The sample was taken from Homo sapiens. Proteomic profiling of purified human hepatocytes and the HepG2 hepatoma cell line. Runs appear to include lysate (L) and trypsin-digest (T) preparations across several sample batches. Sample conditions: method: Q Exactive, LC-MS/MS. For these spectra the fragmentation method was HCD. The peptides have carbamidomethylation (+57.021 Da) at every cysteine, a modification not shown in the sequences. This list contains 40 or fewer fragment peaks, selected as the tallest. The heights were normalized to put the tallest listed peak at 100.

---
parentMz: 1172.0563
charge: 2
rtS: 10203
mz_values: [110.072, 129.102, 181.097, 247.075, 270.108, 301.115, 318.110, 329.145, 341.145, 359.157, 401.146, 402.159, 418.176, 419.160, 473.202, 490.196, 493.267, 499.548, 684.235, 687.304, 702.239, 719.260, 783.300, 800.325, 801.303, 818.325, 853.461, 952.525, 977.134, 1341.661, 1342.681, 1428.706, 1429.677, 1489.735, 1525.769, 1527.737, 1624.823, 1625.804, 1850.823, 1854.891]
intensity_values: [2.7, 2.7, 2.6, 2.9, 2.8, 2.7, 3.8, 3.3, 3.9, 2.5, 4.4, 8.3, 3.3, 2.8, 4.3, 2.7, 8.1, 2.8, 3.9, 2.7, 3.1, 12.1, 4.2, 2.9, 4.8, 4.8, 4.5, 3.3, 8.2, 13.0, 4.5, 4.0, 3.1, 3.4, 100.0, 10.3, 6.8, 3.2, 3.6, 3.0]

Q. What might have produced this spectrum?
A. MDATANDVPSPYEVRGFPTIY
ID confidence: secure, 99%

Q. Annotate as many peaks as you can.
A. 247.075 [b2], 301.115 [int(AND)], 318.110 [b3], 329.145 [int(NDV)], 359.157 [int(DATA)], 401.146 [b4-H2O], 402.159 [int(TAND)], 419.160 [b4], 490.196 [b5], 493.267 [y4], 702.239 [b7-NH3], 719.260 [b7], 800.325 [b8-H2O], 801.303 [b8-NH3], 818.325 [b8], 853.461 [y7], 952.525 [y8], 1341.661 [y11], 1428.706 [y12], 1525.769 [y13], 1624.823 [y14], 1850.823 [b17]

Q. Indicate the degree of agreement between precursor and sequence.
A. Since the calculated m/z is 1172.0517, the error works out to +3.9 ppm.

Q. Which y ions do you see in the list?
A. y4, y7, y8, y11, y12, y13 and y14.

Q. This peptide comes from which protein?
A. Protein disulfide-isomerase A3 (PDIA3, P30101), residues 434 to 454.

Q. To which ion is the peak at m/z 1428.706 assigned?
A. At m/z 1428.706 the ion is y12, which denotes the last 12 residues (SPYEVRGFPTIY), charge 1+.